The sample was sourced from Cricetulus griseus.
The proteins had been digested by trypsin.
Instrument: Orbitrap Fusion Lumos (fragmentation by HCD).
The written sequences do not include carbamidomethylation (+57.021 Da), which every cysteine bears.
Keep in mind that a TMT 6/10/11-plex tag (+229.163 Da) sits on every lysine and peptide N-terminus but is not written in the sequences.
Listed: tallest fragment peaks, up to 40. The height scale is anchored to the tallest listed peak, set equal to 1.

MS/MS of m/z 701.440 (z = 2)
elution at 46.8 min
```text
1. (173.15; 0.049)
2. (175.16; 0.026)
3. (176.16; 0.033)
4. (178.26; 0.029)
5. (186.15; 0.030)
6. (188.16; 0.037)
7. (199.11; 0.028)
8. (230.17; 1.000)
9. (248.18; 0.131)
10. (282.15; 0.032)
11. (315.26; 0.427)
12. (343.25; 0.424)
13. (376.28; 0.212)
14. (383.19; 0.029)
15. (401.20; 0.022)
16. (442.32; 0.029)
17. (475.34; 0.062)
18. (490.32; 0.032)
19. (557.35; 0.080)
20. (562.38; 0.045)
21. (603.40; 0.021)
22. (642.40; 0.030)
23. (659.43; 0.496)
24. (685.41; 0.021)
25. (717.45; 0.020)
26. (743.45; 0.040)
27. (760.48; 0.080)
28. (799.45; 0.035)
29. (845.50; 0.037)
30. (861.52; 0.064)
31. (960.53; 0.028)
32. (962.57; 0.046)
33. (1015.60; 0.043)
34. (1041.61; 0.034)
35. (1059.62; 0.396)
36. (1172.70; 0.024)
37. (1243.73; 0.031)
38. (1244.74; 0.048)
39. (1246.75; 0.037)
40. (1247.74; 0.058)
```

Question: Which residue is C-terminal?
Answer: Residue: lysine (K).

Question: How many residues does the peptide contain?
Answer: The peptide is 9 residues long.

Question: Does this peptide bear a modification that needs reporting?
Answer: No, there is none to report.

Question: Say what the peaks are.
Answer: 376.28 -> y1, 475.34 -> y2, 562.38 -> y3, 659.43 -> y4, 760.48 -> y5, 861.52 -> y6, 962.57 -> y7, 1059.62 -> y8, 343.25 -> b1, 642.40 -> b4, 743.45 -> b5, 1041.61 -> y8-H2O, 315.26 -> a1, 199.11 -> internal PT, 401.20 -> internal PTTT, 230.17 -> tag ion

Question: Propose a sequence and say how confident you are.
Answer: IPTTTPSVK (99%)
Likely co-fragmented peptide: LVDQNLNK [z=2] - 442.32 -> b2, 490.32 -> y2, 557.35 -> b3, 603.40 -> y3, 685.41 -> b4, 717.45 -> y4, 799.45 -> b5, 845.50 -> y5, 960.53 -> y6